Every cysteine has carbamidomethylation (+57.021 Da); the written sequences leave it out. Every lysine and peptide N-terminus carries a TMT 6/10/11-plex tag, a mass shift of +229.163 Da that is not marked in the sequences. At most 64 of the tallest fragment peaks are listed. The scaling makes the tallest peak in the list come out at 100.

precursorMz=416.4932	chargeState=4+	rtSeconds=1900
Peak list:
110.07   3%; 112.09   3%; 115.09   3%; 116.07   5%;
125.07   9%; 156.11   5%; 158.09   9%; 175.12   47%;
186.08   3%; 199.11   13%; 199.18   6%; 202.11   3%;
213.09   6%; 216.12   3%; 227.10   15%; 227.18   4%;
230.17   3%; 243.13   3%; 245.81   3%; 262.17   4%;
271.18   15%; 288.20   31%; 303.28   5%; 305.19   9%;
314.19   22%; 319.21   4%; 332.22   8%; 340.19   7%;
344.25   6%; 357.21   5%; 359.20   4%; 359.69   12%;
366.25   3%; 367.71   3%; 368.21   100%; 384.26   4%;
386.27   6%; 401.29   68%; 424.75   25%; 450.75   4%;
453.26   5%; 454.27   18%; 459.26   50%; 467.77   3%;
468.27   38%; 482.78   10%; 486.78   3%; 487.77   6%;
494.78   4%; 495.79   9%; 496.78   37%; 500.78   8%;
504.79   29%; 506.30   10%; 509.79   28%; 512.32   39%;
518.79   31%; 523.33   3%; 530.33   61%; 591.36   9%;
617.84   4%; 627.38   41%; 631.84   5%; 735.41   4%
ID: RHPDLSTPELLR
Assignment confidence: 99%
Modifications: only the fixed ones
Calculated mass: 1661.9416 Da
Matched intensity: 77%
Bonds covered: 10 of 11
Taxon: Mus musculus
Neutral mass: 1661.944 Da
Peak assignments:
| m/z | ion |
|---|---|
| 110.07 | immonium H |
| 112.09 | immonium R-NH3 |
| 158.09 | y1-NH3 |
| 175.12 | y1 |
| 199.11 | int. TP |
| 199.18 | int. LL-CO |
| 213.09 | int. PD |
| 227.10 | int. PE |
| 227.18 | int. LL |
| 230.17 | cleaved tag |
| 243.13 | int. EL |
| 245.81 | b4+++ |
| 262.17 | b2++ |
| 271.18 | y2-NH3 |
| 288.20 | y2 |
| 305.19 | y5-H2O++ |
| 314.19 | y5++ |
| 340.19 | int. PEL |
| 359.20 | b4-H2O++ |
| 359.69 | b4-NH3++ |
| 368.21 | b4++ |
| 384.26 | y3-NH3 |
| 386.27 | b1 |
| 401.29 | y3 |
| 424.75 | b5++ |
| 459.26 | b10+++ |
| 468.27 | b6++ |
| 506.30 | b2-NH3 |
| 509.79 | b7-H2O++ |
| 512.32 | y4-H2O |
| 518.79 | b7++ |
| 523.33 | b2 |
| 530.33 | y4 |
| 627.38 | y5 |
| 631.84 | b9++ |
| 735.41 | b4 |

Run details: Sample: Mus musculus. Sample conditions: strain: NOD; fraction: HiRIEF fraction 01. The sample was digested using trypsin. The peptide ions were fragmented by HCD; the mass spectrometer was Q Exactive HF.